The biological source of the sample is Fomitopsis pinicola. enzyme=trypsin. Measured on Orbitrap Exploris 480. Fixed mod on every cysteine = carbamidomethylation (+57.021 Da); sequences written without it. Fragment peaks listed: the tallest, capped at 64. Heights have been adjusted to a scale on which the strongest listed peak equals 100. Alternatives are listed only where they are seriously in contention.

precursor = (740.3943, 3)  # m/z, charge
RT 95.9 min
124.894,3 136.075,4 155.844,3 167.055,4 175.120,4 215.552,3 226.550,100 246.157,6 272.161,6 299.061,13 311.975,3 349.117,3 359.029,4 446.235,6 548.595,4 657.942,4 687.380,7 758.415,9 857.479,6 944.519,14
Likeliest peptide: TGIIQMVSSASSLSVAQIAEAR, highly likely, 90%
Chemical formula: C93H163N27O33S
Calculated monoisotopic mass: 2218.1627 Da
Cleavages seen: 8 of 21
From protein: L-lactate dehydrogenase (cytochrome) (FOMPIDRAFT_84691, S8EJ16)
Residues the ladder does not order: T1-I3, I4-L13, Q17-I18, A19-E20
Annotated peaks:
  944.52 y(9)
  758.42 y(7)
  687.38 y(6)
  446.24 y(4)
  857.48 y(8)
  272.16 b(3)
  246.16 y(2)
  175.12 y(1)